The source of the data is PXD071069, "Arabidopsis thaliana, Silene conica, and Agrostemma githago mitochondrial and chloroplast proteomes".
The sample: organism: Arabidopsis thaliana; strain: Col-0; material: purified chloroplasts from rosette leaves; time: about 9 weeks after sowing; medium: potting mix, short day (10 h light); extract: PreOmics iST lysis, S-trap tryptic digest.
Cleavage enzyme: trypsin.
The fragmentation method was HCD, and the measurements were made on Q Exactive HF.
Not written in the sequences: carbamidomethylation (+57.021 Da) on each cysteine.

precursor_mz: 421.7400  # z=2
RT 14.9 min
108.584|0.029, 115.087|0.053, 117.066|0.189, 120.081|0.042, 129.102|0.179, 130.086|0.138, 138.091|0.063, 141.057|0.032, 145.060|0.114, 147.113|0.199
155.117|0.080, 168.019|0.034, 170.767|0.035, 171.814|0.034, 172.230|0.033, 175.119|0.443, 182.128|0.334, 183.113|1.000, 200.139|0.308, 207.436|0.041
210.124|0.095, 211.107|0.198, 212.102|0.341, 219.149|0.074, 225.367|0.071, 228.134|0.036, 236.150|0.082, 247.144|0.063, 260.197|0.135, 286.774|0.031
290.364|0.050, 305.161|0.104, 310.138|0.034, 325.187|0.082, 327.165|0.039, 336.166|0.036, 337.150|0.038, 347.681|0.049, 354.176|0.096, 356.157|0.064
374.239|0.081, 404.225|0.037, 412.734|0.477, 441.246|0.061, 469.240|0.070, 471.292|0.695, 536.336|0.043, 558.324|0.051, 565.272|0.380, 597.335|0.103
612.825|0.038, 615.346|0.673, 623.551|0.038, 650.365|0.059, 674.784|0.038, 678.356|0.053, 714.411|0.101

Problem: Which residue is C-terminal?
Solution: Lysine [K].

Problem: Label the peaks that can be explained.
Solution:
- y1 +K, 147.113
- y2 +I, 260.197
- y3 +N, 374.239
- y4 +P, 471.292
- y4 2+, 236.150
- y5 +S, 558.324
- y6 +G, 615.346
- y7 +V, 714.411
- b2 +QV, 228.134
- b5 +GSP, 469.240
- y1-H2O, 129.102
- y1-NH3, 130.086
- y6-H2O, 597.335
- b2-H2O, 210.124
- b2-NH3, 211.107
- b4-H2O, 354.176
- b6-H2O, 565.272
- b7-H2O, 678.356
- a2, 200.139
- a5, 441.246
- parent-H2O 2+, 412.734
- internal-GS-CO, 117.066
- internal-GS, 145.060
- internal-PN, 212.102
- internal-PNI, 325.187
- internal-GSPN, 356.157

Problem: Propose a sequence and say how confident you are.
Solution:
#1 QVGSPNIK, probability 0.99

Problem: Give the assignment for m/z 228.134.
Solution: The signal at m/z 228.134 corresponds to b2, namely the first 2 residues (QV), charge 1+.

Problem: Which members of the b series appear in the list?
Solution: b2 and b5.

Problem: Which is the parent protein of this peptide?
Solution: Rhodanese-like domain-containing protein 4, chloroplastic (STR4, Q9M158, Arabidopsis thaliana), residues 161 to 168; number of other genes with the same peptide: 4.

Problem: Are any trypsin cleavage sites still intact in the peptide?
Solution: It has none.